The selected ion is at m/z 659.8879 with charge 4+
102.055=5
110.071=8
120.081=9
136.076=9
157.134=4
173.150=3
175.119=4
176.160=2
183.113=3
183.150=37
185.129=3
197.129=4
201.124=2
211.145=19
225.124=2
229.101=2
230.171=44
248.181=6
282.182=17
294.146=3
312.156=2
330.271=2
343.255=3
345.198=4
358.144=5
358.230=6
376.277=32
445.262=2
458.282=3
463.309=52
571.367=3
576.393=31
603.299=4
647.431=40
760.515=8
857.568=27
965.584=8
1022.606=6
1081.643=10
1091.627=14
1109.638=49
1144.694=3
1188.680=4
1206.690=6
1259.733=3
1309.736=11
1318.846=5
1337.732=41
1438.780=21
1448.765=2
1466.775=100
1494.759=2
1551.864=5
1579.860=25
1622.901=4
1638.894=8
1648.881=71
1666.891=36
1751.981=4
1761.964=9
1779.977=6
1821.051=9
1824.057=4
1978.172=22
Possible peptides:
#1 (tmt)-QSYK(tmt)GSPMEISLPIALSK(tmt)	0.99
Mods: a TMT 6/10/11-plex tag on the N-terminus, a TMT 6/10/11-plex tag on K4 and a TMT 6/10/11-plex tag on K18; Molecular formula: C111[13C]12H205N24[15N]3O33S; Calculated monoisotopic mass: 2635.5227 Da; Precursor error: -0.1 ppm; Source protein: Leukotriene A-4 hydrolase (LTA4H, P09960); Residues: 80-97; Precursor neutral mass: 2635.522 Da; Order not fixed by the main ion series: Y3-K4
Labelled peaks:
imm. E 102.055
imm. Y 136.076
IA-CO internal 157.134
IS-H2O internal 183.113
LP-CO internal 183.150
IA internal 185.129
IS internal 201.124
LP internal 211.145
PM internal 229.101
intact tag 230.171
PIA internal 282.182
PME internal 358.144
b1 358.230
y1 376.277
b2 445.262
y2 463.309
y3 576.393
y4 647.431
y5 760.515
y6 857.568
b4 965.584
b5 1022.606
a6 1081.643
b6-H2O 1091.627
b6 1109.638
b7-H2O 1188.680
b7 1206.690
a8 1309.736
b8 1337.732
a9 1438.780
b9-H2O 1448.765
b9 1466.775
a10 1551.864
b10 1579.860
a11 1638.894
b11-H2O 1648.881
b11 1666.891
a12 1751.981
b12-H2O 1761.964
b12 1779.977

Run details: Organism: Homo sapiens. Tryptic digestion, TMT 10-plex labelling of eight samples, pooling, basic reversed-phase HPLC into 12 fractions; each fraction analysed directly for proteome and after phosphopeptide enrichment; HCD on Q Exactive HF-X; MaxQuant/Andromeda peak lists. Conditions of this sample: strain: iPSC line with NKX2-1 GFP and SFTPC tdTomato reporters; material: iPSC-derived alveolar epithelial type 2 cells; genotype: doxycycline-inducible KRAS G12D in AAVS1; extract: whole proteome; tmt mix: doxycycline vs vehicle. Digestion was done with trypsin. The instrument used was Q Exactive HF-X. The software merged each recognised isotope cluster into one peak at charge 1.